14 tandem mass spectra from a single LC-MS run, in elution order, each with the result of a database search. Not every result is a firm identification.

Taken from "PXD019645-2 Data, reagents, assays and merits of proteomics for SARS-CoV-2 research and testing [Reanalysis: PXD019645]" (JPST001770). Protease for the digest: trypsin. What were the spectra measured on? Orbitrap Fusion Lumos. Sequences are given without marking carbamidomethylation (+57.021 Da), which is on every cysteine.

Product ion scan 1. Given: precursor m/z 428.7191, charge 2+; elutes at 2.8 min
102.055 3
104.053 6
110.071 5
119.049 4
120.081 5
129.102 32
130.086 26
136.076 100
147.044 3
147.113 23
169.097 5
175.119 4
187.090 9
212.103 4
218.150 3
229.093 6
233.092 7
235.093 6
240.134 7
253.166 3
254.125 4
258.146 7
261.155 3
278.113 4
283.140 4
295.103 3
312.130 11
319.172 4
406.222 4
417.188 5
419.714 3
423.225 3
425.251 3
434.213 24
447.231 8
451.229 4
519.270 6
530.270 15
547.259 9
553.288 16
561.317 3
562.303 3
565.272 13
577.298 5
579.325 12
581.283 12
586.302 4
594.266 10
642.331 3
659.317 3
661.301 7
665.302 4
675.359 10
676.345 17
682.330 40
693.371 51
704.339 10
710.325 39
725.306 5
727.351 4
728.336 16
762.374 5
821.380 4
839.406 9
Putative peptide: unknown

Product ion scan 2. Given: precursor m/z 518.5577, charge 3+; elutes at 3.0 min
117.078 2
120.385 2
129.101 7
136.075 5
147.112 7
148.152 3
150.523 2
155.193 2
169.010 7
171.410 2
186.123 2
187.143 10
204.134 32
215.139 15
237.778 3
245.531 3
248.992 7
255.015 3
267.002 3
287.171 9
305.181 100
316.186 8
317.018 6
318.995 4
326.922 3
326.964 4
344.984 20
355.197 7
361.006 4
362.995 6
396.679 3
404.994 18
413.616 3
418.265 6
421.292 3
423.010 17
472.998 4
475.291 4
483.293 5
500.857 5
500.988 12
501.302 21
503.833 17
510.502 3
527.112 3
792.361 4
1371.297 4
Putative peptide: no reliable match

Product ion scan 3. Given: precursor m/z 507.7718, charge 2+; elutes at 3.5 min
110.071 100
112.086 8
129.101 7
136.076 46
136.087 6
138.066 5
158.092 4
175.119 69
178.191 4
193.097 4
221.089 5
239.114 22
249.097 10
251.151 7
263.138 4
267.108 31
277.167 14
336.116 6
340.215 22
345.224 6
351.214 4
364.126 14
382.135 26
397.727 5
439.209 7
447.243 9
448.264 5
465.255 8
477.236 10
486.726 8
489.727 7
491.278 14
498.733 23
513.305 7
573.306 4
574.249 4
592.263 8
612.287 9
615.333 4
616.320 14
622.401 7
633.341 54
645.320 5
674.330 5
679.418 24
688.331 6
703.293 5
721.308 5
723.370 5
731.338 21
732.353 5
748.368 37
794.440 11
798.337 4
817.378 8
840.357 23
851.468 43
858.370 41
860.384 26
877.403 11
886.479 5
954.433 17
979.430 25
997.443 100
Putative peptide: unknown

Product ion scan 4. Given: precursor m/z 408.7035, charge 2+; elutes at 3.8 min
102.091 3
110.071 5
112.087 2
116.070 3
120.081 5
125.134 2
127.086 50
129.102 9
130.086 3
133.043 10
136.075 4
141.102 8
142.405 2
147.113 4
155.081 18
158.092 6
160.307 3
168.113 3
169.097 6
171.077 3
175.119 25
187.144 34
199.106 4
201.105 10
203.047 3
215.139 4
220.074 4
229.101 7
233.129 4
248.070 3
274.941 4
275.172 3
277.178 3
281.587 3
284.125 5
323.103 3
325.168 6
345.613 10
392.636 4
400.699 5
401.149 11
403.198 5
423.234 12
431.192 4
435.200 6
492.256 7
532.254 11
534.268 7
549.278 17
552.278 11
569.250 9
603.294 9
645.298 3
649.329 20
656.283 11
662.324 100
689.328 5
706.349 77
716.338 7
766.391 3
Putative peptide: unassigned

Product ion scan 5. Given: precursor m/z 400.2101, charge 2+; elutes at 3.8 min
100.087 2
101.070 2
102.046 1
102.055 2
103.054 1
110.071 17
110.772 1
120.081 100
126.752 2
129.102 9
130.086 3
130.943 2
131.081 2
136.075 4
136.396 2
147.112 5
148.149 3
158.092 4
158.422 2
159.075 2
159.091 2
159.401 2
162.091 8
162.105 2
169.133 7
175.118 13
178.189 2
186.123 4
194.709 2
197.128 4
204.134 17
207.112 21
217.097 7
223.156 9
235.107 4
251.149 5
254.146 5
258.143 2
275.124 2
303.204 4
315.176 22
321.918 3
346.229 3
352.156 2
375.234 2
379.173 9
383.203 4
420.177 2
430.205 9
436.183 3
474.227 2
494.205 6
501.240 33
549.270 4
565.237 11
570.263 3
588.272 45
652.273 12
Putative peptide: no confident match

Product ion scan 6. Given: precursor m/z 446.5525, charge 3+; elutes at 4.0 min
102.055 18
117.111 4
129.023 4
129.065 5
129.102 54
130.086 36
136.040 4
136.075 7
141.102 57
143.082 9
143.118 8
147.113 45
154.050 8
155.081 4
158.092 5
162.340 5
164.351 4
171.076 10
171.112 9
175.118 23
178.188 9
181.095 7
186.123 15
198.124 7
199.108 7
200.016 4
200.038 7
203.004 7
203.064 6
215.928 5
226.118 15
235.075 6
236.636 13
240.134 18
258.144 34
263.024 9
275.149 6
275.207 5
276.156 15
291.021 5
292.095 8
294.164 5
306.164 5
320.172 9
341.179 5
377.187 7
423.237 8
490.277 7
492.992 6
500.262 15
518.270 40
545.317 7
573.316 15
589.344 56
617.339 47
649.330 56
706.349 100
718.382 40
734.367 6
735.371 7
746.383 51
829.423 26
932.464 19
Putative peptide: none found

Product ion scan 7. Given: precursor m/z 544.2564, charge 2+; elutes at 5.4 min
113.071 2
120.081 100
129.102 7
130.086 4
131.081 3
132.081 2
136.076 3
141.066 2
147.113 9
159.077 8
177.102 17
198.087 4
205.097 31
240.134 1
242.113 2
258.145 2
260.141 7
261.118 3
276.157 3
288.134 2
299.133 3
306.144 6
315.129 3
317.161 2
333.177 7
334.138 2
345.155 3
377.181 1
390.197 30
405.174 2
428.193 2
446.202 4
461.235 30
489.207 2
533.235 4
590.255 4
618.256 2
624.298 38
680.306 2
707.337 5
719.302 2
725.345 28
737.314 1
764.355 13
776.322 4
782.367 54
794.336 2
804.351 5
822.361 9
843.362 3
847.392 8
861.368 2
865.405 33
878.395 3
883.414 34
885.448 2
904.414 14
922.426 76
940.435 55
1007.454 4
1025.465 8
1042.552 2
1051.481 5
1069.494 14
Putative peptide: unidentified

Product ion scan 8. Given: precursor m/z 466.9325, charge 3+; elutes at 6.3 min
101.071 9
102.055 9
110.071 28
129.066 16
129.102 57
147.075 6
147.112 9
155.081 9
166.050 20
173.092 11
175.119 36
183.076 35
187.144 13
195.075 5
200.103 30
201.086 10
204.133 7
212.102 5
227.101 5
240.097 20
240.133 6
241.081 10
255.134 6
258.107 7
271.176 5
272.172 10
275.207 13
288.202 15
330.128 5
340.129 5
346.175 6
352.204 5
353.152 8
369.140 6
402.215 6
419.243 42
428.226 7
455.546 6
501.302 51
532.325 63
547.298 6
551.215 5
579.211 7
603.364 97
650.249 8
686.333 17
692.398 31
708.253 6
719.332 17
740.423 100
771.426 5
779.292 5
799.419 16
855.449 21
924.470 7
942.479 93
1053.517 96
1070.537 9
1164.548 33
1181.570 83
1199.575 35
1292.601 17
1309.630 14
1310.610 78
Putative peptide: AEELKDIVPEKK
How sure: 90%
Error: -0.7 ppm
Interpreted peaks: 147.112: y1+; 275.207: y2+; 501.302: y4+; 201.086: b2+; 330.128: b3+; 686.333: b6+; 799.419: b7+; 129.102: y1-H2O+; 183.076: b2-H2O+; 173.092: a2+; 771.426: a7+; 102.055: imm E

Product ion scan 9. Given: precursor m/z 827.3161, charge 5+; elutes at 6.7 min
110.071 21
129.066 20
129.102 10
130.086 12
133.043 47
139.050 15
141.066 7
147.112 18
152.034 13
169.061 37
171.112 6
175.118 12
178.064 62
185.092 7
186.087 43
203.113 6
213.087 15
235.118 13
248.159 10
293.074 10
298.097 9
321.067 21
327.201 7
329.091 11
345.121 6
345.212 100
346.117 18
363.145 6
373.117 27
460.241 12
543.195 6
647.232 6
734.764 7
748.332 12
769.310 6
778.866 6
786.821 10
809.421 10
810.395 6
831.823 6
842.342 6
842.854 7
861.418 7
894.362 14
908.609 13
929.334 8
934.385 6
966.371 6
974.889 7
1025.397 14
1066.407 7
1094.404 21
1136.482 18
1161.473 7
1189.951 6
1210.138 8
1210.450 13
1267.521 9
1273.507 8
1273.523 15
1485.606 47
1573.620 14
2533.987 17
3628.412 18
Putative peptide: GQCCPDCTSVHCHPDCLTCSQSPDHCDLCQDPTK
How sure: 90%
Error: -0.5 ppm
Interpreted peaks: 147.112: y1+; 248.159: y2+; 345.212: y3+; 460.241: y4+; 748.332: y6+; 861.418: y7+; 1136.482: y9+; 1273.523: y10+; 1485.606: y12+; 786.821: y13++; 894.362: y15++; 1161.473: y19++; 2533.987: y21+; 1267.521: y21++; 186.087: b2+; 346.117: b3+; 129.102: y1-H2O+; 130.086: y1-NH3+; 327.201: y3-H2O+; 842.342: y14-NH3++; 1210.450: y20-NH3++; 169.061: b2-NH3+; 329.091: b3-NH3+; 185.092: int SP; 213.087: int PD; 235.118: int HP; 293.074: int CC-CO; 298.097: int HC; 321.067: int CC; 373.117: int CPD; 110.071: imm H; 133.043: imm C(cam)

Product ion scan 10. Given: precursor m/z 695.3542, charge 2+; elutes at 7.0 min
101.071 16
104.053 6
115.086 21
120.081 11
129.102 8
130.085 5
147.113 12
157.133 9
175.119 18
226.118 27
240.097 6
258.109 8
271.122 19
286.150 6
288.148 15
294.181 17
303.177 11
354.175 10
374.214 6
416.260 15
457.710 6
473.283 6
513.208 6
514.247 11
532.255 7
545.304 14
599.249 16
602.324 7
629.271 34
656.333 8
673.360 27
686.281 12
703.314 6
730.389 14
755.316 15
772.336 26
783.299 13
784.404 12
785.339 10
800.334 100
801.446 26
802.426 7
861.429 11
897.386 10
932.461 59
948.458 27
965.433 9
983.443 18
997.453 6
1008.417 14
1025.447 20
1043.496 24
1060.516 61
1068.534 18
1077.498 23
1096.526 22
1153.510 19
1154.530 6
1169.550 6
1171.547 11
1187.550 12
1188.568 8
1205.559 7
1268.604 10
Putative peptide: EERPEGSPTLFK
How sure: 90%
Error: +0.2 ppm
Interpreted peaks: 147.113: y1+; 294.181: y2+; 785.339: b7+; 983.443: b9+; 1096.526: b10+; 129.102: y1-H2O+; 130.085: y1-NH3+; 861.429: y8-NH3+; 965.433: b9-H2O+; 1068.534: a10+; 120.081: imm F

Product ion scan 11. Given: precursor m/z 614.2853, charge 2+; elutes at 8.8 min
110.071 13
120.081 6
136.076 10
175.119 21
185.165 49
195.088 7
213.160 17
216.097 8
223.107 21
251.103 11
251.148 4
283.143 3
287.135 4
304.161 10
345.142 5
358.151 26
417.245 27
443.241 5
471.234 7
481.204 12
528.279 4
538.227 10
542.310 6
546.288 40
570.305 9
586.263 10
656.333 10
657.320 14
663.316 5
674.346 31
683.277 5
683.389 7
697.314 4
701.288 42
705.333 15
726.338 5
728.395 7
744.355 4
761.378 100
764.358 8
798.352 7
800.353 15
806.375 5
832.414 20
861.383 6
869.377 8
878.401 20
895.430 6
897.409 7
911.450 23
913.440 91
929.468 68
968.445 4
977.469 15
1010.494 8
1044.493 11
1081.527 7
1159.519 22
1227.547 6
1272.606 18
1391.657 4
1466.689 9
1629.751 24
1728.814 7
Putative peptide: SYVNTMDLER
How sure: 95%
Error: -3.3 ppm
Interpreted peaks: 175.119: y1+; 304.161: y2+; 417.245: y3+; 663.316: y5+; 764.358: y6+; 878.401: y7+; 977.469: y8+; 251.103: b2+; 287.135: y2-NH3+; 861.383: y7-NH3+; 223.107: a2+; 136.076: imm Y

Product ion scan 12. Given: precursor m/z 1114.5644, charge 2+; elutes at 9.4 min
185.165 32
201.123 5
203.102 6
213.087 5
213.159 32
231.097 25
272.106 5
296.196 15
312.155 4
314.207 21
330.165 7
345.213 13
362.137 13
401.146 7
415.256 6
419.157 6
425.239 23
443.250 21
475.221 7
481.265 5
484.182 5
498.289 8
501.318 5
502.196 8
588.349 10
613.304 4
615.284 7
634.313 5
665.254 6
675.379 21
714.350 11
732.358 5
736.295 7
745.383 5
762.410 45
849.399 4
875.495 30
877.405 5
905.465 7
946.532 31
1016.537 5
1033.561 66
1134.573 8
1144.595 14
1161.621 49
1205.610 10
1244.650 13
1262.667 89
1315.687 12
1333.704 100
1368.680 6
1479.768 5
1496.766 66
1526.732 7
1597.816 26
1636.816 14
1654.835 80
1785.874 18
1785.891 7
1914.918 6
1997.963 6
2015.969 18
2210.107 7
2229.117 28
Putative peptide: LVTEMGTYATQSALSSSRPTK
How sure: 99%
Error: -0.5 ppm
Interpreted peaks: 345.213: y3+; 501.318: y4+; 588.349: y5+; 675.379: y6+; 762.410: y7+; 875.495: y8+; 946.532: y9+; 1033.561: y10+; 1161.621: y11+; 1262.667: y12+; 1333.704: y13+; 1496.766: y14+; 1597.816: y15+; 1654.835: y16+; 1785.874: y17+; 1914.918: y18+; 2015.969: y19+; 213.159: b2+; 314.207: b3+; 443.250: b4+; 732.358: b7+; 745.383: y7-NH3+; 1016.537: y10-NH3+; 1144.595: y11-NH3+; 1244.650: y12-H2O+; 1315.687: y13-H2O+; 1636.816: y16-H2O+; 1997.963: y19-H2O+; 296.196: b3-H2O+; 425.239: b4-H2O+; 613.304: b6-H2O+; 714.350: b7-H2O+; 877.405: b8-H2O+; 185.165: a2+; 415.256: a4+; 201.123: int VT; 203.102: int TE-CO; 213.087: int TE-H2O; 231.097: int TE; 312.155: int VTE-H2O; 330.165: int VTE; 362.137: int TEM; 419.157: int TEMG

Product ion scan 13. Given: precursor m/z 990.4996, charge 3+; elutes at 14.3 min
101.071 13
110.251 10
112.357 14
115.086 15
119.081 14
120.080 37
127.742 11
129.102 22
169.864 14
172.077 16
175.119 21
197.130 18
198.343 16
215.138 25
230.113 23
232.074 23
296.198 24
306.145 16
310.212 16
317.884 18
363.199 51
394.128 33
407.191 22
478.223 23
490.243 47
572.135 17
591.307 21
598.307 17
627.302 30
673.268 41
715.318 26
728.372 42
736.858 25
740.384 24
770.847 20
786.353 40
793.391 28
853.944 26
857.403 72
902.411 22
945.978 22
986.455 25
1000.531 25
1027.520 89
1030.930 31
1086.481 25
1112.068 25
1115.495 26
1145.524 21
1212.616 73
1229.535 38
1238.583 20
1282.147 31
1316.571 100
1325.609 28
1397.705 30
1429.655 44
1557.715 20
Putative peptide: SAFTPATATGSSPSPVLGQPDFLLHPSMR
How sure: 90%
Error: +0.6 ppm
Interpreted peaks: 175.119: y1+; 490.243: y4+; 627.302: y5+; 740.384: y6+; 1000.531: y8+; 1212.616: y10+; 1397.705: y12+; 1112.068: y21++; 1282.147: y25++; 306.145: b3+; 407.191: b4+; 230.113: int ATG; 310.212: int PVL; 101.071: imm Q; 120.080: imm F

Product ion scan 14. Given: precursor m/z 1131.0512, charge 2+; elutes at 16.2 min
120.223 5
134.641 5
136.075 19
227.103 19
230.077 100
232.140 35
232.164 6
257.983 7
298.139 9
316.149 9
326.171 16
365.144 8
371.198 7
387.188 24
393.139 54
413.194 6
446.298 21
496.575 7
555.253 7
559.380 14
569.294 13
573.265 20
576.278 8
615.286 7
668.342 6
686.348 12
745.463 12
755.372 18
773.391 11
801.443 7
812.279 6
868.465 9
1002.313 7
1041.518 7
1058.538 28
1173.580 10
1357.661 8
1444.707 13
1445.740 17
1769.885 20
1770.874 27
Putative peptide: unknown